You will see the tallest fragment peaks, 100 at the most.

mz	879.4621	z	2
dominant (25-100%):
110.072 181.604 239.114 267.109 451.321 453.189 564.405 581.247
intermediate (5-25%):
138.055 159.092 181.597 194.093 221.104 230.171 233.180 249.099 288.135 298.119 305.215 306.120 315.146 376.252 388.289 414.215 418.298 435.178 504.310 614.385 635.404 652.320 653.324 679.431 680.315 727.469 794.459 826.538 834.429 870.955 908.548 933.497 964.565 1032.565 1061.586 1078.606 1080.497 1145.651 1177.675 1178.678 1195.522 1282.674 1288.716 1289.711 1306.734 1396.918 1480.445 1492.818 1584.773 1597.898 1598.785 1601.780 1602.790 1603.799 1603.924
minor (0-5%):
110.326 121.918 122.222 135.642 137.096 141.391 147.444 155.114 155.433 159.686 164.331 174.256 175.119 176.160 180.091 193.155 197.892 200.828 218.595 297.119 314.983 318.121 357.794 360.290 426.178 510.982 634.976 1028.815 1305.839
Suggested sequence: HEWQVNGLDDIK[+304.2071] [0.99]
Monoisotopic mass: 1756.9069 Da | Precursor error: +1.6 ppm | Explained intensity: 49% | Backbone bonds with an ion: 9 of 11 | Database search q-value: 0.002 | Protein match: Cofilin-2 (Cfl2, P45591) | Location: 133-144 | Taxon: Mus musculus
Peak assignments: y1 = 451.321, y2 = 564.405, y3 = 679.431, y4 = 794.459, y6 = 964.565, y7 = 1078.606, y8 = 1177.675, b2 = 267.109, b3 = 453.189, b4 = 581.247, b5 = 680.315, y7-NH3 = 1061.586, y9-NH3 = 1288.716, b2-H2O = 249.099, b3-H2O = 435.178, a2 = 239.114, a5 = 652.320, precursor-NH3²⁺ = 870.955, internal WQ = 315.146, internal WQV = 414.215, immonium H = 110.072, immonium W = 159.092, whole tag = 305.215, y8+i = 1178.678

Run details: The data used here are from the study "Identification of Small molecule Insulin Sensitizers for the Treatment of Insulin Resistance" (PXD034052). organism=Mus musculus. Recorded for this sample: multiplex: pooled TMTpro-16plex channels of mixed experimental conditions. The peptides result from digestion with trypsin. The instrument was Orbitrap Eclipse, and the fragmentation method was HCD.